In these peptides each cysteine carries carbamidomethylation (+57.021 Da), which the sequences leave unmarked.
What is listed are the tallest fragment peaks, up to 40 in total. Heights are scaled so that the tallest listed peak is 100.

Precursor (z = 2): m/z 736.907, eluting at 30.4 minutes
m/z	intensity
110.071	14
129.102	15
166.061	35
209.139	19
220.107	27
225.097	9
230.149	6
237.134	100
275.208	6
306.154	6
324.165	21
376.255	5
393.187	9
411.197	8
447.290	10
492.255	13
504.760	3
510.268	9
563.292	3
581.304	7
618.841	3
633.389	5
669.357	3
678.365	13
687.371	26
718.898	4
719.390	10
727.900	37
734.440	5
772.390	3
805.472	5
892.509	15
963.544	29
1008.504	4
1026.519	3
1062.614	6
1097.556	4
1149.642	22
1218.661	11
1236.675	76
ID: VHSSVASATSVATKK - firm, 99%
Molecular formula: C62H109N19O22
Explained intensity: 87%
Bonds covered: 12 of 14
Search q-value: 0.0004
Species: Homo sapiens
Measured neutral mass: 1471.799 Da
Peak assignments: imm(H) at 110.071, y1-H2O at 129.102, a2 at 209.139, internal-HS at 225.097, internal-TK at 230.149, b2 at 237.134, y2 at 275.208, b3-H2O at 306.154, b3 at 324.165, y3 at 376.255, b4-H2O at 393.187, b4 at 411.197, y4 at 447.290, b5-H2O at 492.255, b11-H2O^2 at 504.760, b5 at 510.268, b6-H2O at 563.292, b6 at 581.304, y13^2 at 618.841, y6 at 633.389, y14-H2O^2 at 678.365, y14^2 at 687.371, prec-H2O^2 at 727.900, y7 at 734.440, y8 at 805.472, y9 at 892.509, y10 at 963.544, b11-H2O at 1008.504, b11 at 1026.519, y11 at 1062.614, b12 at 1097.556, y12 at 1149.642, y13-H2O at 1218.661, y13 at 1236.675

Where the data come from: The study's record names Homo sapiens and Mus musculus. Digestion protease: trypsin. The instrument in this experiment was Q Exactive.